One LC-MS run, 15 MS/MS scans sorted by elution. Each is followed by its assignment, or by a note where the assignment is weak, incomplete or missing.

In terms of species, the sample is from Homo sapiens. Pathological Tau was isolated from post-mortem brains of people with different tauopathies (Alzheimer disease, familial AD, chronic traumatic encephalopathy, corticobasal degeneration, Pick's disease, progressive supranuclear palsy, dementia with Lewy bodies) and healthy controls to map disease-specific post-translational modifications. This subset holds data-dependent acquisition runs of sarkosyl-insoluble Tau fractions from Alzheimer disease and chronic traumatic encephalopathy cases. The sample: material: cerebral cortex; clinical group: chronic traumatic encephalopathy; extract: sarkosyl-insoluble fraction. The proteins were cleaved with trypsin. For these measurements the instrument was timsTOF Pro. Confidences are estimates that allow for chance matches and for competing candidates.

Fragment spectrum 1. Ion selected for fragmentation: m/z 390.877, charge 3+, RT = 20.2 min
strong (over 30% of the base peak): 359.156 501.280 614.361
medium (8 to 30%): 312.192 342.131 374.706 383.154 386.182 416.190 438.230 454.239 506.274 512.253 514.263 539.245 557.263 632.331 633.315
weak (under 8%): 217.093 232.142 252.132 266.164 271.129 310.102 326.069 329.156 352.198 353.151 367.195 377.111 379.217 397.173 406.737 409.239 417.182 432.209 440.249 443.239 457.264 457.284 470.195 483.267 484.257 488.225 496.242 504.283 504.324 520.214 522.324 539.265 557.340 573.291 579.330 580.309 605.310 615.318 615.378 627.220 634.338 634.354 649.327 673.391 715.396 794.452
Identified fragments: {"y2": 232.14, "y5": 501.28, "y6": 614.36, "y7": 715.40, "y8++": 406.74, "b3": 359.16, "b5": 557.26, "y5-H2O": 483.27, "y5-NH3": 484.26, "y8-H2O": 794.45, "b3-NH3": 342.13, "b5-H2O": 539.25, "int PTL": 312.19}
Putative peptide: KDDPTLLS(-h2o)SGR
Posterior probability: 45%
Close rivals: KDDPTLLSS(-h2o)GR, 45%
The site of the modification is ambiguous.

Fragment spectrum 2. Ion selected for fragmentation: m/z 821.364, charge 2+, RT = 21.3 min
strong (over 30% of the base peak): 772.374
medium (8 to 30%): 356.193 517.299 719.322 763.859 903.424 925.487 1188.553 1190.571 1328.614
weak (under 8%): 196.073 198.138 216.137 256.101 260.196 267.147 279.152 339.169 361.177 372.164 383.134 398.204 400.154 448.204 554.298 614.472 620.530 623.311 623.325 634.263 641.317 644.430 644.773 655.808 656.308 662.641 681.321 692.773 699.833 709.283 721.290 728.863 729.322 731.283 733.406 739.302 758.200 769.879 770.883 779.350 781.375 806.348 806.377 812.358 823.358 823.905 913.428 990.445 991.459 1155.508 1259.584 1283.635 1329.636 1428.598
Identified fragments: {"y2": 260.20, "y4": 517.30, "y6": 806.38, "y7": 903.42, "y8": 990.45, "y10": 1188.55, "y11": 1259.58, "b2": 216.14, "b3": 383.13, "b7": 739.30, "y12-H3PO4": 1328.61, "y13-H3PO4++": 728.86, "b4-H3PO4": 356.19, "b6-H3PO4": 554.30, "b6-H2O": 634.26, "b7-H3PO4": 641.32, "b7-H2O": 721.29, "b11-H3PO4": 1155.51, "precursor-H3PO4++": 772.37, "precursor-H2O++": 812.36}
Putative peptide: SKS(ph)APTSPC(pam)DQEIK
Posterior probability: 98%
Modifications: phosphorylation on S3 and propionamide on C9 | Residues whose order the peaks leave open: S1-K2, P5-T6, C9-D10, Q11-E12, I13-K14

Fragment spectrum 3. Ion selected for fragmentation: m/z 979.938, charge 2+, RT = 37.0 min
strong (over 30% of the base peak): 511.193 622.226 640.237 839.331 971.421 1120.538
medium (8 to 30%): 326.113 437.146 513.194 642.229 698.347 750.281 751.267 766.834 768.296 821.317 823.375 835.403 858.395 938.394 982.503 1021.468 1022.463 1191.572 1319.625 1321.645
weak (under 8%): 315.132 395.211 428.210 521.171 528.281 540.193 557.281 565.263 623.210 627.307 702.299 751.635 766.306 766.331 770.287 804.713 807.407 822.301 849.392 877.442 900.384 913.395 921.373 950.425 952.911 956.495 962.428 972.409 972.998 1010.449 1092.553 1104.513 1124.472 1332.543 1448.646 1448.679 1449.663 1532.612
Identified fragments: {"y2": 326.11, "y4": 511.19, "y5": 640.24, "y6": 768.30, "y7": 839.33, "y8": 938.39, "y10": 1124.47, "y12": 1332.54, "y13++": 702.30, "y14++": 766.33, "y16++": 858.40, "b3": 315.13, "b4": 428.21, "b6": 627.31, "b7": 698.35, "b8": 835.40, "b9": 950.43, "b10": 1021.47, "b11": 1120.54, "b12": 1191.57, "b13": 1319.63, "b14": 1448.68, "y3-NH3": 437.15, "y5-H2O": 622.23, "y5-NH3": 623.21, "y6-H2O": 750.28, "y6-NH3": 751.27, "y7-H2O": 821.32, "y7-NH3": 822.30, "y8-NH3": 921.37, "y16-H2O++": 849.39, "a8": 807.41, "precursor-NH3++": 971.42, "y14++ M+1": 766.83, "b10 M+1": 1022.46}
Putative peptide: NEAIQAAHDAVAQEGQC(triox)R
Posterior probability: 85%
Modifications: trioxidation on C17 | Residues whose order the peaks leave open: N1-E2, G15-Q16, C17-R18

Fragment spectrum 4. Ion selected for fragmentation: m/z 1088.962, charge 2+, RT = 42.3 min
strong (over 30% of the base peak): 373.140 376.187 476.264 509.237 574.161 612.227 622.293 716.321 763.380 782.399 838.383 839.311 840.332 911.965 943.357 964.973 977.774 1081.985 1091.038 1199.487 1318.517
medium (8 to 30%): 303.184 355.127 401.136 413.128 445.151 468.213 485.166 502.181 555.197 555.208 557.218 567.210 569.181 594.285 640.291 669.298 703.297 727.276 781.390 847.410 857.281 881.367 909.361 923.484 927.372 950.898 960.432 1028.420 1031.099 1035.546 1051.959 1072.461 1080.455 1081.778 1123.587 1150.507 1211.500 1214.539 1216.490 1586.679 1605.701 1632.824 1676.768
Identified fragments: {"y16++": 838.38, "b3": 373.14, "b4": 502.18, "b7": 727.28, "b9": 927.37, "b10": 1028.42, "b12": 1216.49, "y15-H2O": 1586.68, "y18-H2O++": 950.90, "b3-H2O": 355.13, "b5-H2O": 555.21, "b6-H2O": 612.23, "b8-NH3": 839.31, "b9-H2O": 909.36, "b12-NH3": 1199.49, "precursor-NH3++": 1080.46}
Putative peptide: EENQ(deam)AGPEATTSDPQDLDMK
Posterior probability: 50%

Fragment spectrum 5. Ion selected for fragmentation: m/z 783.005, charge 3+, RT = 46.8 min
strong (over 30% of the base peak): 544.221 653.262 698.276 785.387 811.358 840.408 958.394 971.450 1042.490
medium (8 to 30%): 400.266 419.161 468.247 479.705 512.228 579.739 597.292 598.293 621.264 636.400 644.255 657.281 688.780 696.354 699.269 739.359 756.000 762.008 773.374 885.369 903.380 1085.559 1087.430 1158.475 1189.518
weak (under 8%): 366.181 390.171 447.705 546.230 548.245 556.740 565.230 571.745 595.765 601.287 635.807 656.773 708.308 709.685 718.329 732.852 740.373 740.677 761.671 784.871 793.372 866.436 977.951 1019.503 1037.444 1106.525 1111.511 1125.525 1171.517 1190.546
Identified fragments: {"y4": 468.25, "y5": 597.29, "y6": 696.35, "y8": 840.41, "y9": 971.45, "y10": 1042.49, "y11": 1189.52, "y19++": 1037.44, "b9": 958.39, "b9++": 479.71, "b10": 1087.43, "b10++": 544.22, "b11": 1158.48, "b11++": 579.74, "b12++": 653.26, "b13++": 688.78, "y11-CH4SO": 1125.53, "y11-H2O": 1171.52, "b12-H2O++": 644.26, "precursor-CH4SO+++": 761.67, "int EAM(ox)A": 419.16}
Putative peptide: AS(fo)SHSTDLMEAM(ox)AMGSVEASYK
Posterior probability: 10%
Close rivals: ASS(fo)HSTDLMEAM(ox)AMGSVEASYK, 10%; ASSHS(fo)TDLMEAM(ox)AMGSVEASYK, 5%
The site of the modification is ambiguous.

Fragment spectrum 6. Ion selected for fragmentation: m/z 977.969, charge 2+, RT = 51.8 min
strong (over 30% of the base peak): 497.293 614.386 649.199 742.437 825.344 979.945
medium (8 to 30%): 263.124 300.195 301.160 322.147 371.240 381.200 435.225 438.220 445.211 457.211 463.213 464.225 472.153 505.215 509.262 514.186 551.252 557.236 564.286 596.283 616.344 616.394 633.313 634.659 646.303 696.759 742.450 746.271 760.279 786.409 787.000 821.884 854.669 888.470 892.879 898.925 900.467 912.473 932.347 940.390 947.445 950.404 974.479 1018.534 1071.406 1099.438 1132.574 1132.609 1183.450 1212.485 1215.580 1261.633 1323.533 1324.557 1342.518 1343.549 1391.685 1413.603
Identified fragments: {"y6": 614.39, "y7": 742.45, "y12": 1391.69, "y15++": 898.93, "b4": 435.23, "b11-H2O": 1323.53}
Putative peptide: SAYIEMENC(pam)TQPAVVTK
Posterior probability: 75%

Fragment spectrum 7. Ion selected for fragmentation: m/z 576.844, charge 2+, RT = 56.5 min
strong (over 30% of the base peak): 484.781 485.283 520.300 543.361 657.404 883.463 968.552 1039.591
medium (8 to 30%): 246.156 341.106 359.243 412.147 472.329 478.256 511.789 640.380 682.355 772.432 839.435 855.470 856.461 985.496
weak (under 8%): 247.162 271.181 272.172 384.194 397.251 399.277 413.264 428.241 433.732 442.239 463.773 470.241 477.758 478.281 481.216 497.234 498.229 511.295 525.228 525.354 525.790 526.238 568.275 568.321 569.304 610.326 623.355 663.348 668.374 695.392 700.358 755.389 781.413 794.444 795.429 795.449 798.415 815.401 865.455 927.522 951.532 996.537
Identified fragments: {"y2": 246.16, "y3": 359.24, "y4": 472.33, "y5": 543.36, "y6": 657.40, "y7": 772.43, "y8": 855.47, "y8++": 428.24, "y9": 968.55, "y9++": 484.78, "y10": 1039.59, "y10++": 520.30, "b6": 610.33, "b8": 794.44, "y6-NH3": 640.38, "y9-NH3": 951.53, "y10-H2O++": 511.30, "y10-NH3++": 511.79, "b7-H2O": 663.35, "precursor-NH3++": 568.32}
Putative peptide: IALT(-h2o)DNALIAR
Posterior probability: 90%
Modifications: dehydration on T4 | Residues whose order the peaks leave open: A10-R11

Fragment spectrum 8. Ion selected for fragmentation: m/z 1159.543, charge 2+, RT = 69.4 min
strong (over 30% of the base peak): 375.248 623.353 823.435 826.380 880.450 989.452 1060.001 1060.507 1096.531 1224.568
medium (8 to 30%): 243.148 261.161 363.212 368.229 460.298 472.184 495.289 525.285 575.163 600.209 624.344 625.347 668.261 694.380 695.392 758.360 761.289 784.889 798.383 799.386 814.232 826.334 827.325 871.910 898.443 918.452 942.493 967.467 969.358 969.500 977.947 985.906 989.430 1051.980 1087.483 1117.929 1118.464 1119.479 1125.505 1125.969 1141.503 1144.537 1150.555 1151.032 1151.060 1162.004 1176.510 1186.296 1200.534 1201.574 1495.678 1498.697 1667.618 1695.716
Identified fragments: -
Putative peptide: no peptide assigned

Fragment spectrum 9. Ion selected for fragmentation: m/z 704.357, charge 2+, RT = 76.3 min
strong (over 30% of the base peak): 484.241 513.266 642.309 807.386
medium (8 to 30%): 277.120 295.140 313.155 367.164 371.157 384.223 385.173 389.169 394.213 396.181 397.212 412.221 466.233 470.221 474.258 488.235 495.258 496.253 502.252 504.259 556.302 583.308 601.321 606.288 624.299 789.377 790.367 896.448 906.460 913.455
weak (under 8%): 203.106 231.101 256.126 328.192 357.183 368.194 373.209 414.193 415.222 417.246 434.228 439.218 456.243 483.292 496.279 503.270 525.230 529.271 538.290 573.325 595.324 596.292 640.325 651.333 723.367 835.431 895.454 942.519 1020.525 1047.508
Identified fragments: {"y3": 396.18, "y5": 596.29, "y7": 807.39, "y8": 906.46, "b5": 502.25, "b6": 601.32, "b9": 913.46, "y2-H2O": 277.12, "y7-H2O": 789.38, "y7-NH3": 790.37, "b4-H2O": 385.17, "b5-H2O": 484.24, "b6-H2O": 583.31, "b9-H2O": 895.45, "b9-NH3": 896.45, "a5": 474.26, "a6": 573.33, "int SSVV": 373.21, "int DSSV": 389.17, "int VPNT": 412.22, "int PNTVT": 513.27, "int PNTVTE": 642.31}
Putative peptide: LDSSVVPNTVTEF
Posterior probability: 90%
Modifications: none | Termini: one end was not made by the enzyme | Residues whose order the peaks leave open: L1-V5, P7-N8, T11-F13

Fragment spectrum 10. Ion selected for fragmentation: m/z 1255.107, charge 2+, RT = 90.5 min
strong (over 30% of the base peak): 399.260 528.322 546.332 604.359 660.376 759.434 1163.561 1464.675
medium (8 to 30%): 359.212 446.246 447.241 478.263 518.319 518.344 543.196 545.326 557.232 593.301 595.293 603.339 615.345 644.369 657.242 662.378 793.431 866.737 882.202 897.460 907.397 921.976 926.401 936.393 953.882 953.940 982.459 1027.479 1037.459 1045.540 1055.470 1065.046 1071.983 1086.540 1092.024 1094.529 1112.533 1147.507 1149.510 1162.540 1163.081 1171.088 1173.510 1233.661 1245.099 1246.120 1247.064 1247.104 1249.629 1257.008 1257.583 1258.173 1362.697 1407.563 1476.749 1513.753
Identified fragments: -
Putative peptide: no confident match

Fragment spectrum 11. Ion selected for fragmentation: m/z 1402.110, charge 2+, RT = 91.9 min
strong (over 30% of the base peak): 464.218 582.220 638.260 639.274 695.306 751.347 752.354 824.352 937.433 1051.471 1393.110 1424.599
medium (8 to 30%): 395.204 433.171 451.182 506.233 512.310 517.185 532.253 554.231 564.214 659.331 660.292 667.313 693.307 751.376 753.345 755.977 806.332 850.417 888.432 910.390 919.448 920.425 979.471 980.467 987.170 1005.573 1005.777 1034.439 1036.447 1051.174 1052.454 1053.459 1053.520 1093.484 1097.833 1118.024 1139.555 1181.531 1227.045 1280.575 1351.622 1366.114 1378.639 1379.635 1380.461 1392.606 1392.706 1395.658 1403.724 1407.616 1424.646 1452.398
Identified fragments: {"y4": 464.22, "y5": 638.26, "y6": 751.35, "y7": 850.42, "y10": 1093.48, "y13": 1424.60, "y22++": 1227.05, "b4": 451.18, "b5": 582.22, "b6": 695.31, "b7": 824.35, "b8": 937.43, "b9": 1051.47, "b12": 1378.64, "y12-H2O++": 639.27, "y14-H2O++": 753.35, "b4-H2O": 433.17, "b5-H2O": 564.21, "b7-H2O": 806.33, "b9-NH3": 1034.44, "a5": 554.23, "a6": 667.31, "precursor-H2O++": 1392.61, "precursor-NH3++": 1393.11, "y6 M+1": 752.35, "b12 M+1": 1379.64}
Putative peptide: YDATMIEINPMVEDSDGAVLC(pam)MDAK as its M+1 isotope
Posterior probability: 60%
Close rivals: YDATMIEIN(deam)PMVEDSDGAVLC(pam)MDAK, 20%
The extra dalton could be deamidation or an isotope peak.

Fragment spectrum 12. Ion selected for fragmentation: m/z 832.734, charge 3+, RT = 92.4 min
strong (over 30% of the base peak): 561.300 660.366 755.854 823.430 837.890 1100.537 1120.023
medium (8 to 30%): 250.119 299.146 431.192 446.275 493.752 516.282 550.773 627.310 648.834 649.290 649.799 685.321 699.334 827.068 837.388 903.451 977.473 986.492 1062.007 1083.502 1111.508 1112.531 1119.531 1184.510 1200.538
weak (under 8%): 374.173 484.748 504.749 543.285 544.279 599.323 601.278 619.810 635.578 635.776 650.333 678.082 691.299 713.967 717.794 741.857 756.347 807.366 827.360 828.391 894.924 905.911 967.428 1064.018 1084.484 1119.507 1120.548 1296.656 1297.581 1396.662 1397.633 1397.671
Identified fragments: -
Putative peptide: no confident match

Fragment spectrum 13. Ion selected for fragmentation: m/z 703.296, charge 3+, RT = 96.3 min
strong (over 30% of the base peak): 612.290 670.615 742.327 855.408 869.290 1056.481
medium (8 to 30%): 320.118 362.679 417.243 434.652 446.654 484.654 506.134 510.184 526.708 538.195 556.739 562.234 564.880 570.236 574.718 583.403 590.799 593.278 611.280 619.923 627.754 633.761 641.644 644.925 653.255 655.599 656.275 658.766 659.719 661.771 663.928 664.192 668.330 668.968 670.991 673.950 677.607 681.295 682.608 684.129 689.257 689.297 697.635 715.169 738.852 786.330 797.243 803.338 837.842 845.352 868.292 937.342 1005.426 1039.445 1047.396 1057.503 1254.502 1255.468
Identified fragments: {"y5": 611.28, "y6": 742.33, "y7": 855.41, "y9": 1056.48, "b7": 797.24, "b8": 868.29, "y5-H2O": 593.28, "y9-NH3": 1039.45, "y11-NH3++": 612.29, "precursor-NH3+++": 697.64}
Putative peptide: VPSTETEALASNLMGMFEK with an iron(III) ion in place of three protons (+52.911 Da) (unlocalised)
Posterior probability: 40%

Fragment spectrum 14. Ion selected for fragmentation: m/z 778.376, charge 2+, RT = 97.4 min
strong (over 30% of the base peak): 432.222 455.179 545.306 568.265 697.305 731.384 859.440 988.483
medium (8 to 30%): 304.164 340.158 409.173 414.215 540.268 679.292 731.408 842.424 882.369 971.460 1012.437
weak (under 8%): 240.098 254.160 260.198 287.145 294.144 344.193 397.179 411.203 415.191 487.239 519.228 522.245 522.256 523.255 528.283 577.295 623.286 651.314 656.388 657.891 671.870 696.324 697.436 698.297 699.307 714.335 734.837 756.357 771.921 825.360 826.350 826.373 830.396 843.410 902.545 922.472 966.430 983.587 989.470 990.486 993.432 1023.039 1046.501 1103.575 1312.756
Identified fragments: {"y2": 304.16, "y3": 432.22, "y4": 545.31, "y5": 731.38, "y6": 859.44, "y7": 988.48, "b4": 455.18, "b5": 568.27, "b6": 697.31, "b7": 825.36, "y3-H2O": 414.22, "y3-NH3": 415.19, "y4-NH3": 528.28, "y6-NH3": 842.42, "y7-NH3": 971.46, "b6-H2O": 679.29, "b8-H2O": 993.43, "a5": 540.27}
Putative peptide: ELDD(-h2o)LEQWIQER
Posterior probability: 30%
Close rivals: ELD(-h2o)DLEQWIQER, 30%; E(-h2o)LDDLEQWIQER, 25%
The site of the modification is ambiguous.

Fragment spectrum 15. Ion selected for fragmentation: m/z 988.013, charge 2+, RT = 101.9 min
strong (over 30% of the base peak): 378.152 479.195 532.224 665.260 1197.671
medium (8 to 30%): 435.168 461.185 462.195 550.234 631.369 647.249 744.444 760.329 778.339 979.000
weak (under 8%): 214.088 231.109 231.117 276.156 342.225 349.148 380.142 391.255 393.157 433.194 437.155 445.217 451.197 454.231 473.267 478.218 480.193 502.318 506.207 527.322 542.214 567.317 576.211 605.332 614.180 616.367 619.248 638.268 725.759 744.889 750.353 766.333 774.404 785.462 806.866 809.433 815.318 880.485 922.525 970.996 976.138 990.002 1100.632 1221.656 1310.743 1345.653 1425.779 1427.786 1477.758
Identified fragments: {"y2": 276.16, "y4": 502.32, "y5": 631.37, "y6": 744.44, "y9": 1100.63, "y10": 1197.67, "y11": 1310.74, "y12": 1425.78, "b3": 378.15, "b4": 479.20, "b5": 550.23, "b6": 665.26, "b7": 778.34, "b4-H2O": 461.19, "b5-H2O": 532.22, "b6-H2O": 647.25, "b7-H2O": 760.33, "a4": 451.20, "a7": 750.35, "precursor-H2O++": 979.00, "int LPNE": 454.23, "int PNELI": 567.32}
Putative peptide: (fo)-AFMTADLPNELIELLEK
Posterior probability: 90%
Modifications: formylation on the N-terminus | Residues whose order the peaks leave open: A1-M3, N9-L11, E16-K17